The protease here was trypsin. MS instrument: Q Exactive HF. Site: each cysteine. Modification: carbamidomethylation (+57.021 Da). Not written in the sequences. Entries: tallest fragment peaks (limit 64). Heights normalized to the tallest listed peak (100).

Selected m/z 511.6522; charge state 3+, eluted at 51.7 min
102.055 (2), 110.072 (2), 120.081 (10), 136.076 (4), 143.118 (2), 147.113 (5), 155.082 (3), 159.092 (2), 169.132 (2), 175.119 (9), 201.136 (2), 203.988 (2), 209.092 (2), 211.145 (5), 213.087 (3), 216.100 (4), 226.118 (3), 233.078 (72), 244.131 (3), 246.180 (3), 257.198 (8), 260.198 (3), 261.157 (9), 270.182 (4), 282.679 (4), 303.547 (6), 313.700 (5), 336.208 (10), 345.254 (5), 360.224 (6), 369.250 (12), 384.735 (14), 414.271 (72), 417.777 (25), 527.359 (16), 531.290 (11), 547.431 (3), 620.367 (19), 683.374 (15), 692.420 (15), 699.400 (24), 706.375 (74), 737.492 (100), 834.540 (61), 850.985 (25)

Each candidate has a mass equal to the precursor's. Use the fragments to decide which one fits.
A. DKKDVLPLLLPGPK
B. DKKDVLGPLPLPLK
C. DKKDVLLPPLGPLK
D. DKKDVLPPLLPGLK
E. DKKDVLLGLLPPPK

D fits best. Matched ions (b and y): 7 for A, 6 for B, 8 for C, 10 for D and 5 for E.

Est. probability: 99%
Peak labels: {"y7": 737.492, "y4": 414.271, "y8": 834.540, "y8(2+)": 417.777, "b6": 699.400, "y5": 527.359, "y7(2+)": 369.250, "int(KK)": 257.198, "int(LP)": 211.145, "y1": 147.113, "y2": 260.198, "b2-18": 226.118, "int(PG)": 155.082, "b2": 244.131}